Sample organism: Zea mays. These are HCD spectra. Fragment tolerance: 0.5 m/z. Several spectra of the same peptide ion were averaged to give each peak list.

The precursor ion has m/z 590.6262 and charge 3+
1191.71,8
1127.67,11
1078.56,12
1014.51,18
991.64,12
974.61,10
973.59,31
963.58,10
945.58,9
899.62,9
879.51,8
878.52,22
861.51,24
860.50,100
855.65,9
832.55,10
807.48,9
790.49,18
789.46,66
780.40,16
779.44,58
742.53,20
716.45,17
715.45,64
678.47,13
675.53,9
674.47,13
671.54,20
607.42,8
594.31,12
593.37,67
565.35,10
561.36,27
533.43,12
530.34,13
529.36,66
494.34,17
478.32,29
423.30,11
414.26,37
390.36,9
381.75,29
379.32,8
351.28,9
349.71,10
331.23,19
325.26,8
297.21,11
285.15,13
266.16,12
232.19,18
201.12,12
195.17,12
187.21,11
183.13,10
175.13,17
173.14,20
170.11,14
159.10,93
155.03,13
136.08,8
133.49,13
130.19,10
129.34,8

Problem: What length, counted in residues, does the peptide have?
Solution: Residues: 16.

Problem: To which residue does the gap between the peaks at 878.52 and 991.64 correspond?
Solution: The gap comes to 113.12. The residue that fits is leucine or isoleucine (L/I), residue mass 113.08.

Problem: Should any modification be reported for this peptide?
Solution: The answer is yes: oxidation on M13.

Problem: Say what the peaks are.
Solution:
m/z 860.50: b9-H2O
m/z 159.10: imm W
m/z 593.37: y5
m/z 789.46: b15-H2O++ or b8-H2O
m/z 779.44: y6
m/z 414.26: a5
m/z 973.59: b10-H2O
m/z 478.32: y4
m/z 561.36: b6-H2O
m/z 861.51: b9-H2O iso1
m/z 878.52: b9
m/z 173.14: a2
m/z 331.23: y3
m/z 232.19: y2
m/z 175.13: y1
m/z 780.40: y6 iso1
m/z 674.47: b7-H2O
m/z 201.12: b2
m/z 1078.56: y9
m/z 594.31: y5 iso1
m/z 991.64: b10
m/z 297.21: y5++ or b3-NH3
m/z 974.61: b10-H2O iso1
m/z 183.13: b2-H2O
m/z 963.58: y8
m/z 807.48: b8
m/z 390.36: y6++
m/z 945.58: y8-H2O
m/z 879.51: b9 iso1
m/z 1191.71: y10

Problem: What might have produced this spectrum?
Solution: EALAGHLDALWDM(+15.99)VGR
Posterior probability: 99%

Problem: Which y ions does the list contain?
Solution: y1, y2, y3, y4, y5, y6, y8, y9 and y10.

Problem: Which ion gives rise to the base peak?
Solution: m/z 860.50 is identified as b9-H2O, representing the first 9 residues (EALAGHLDA), charge 1+ after loss of water.

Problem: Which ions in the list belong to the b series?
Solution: b2, b8, b9 and b10.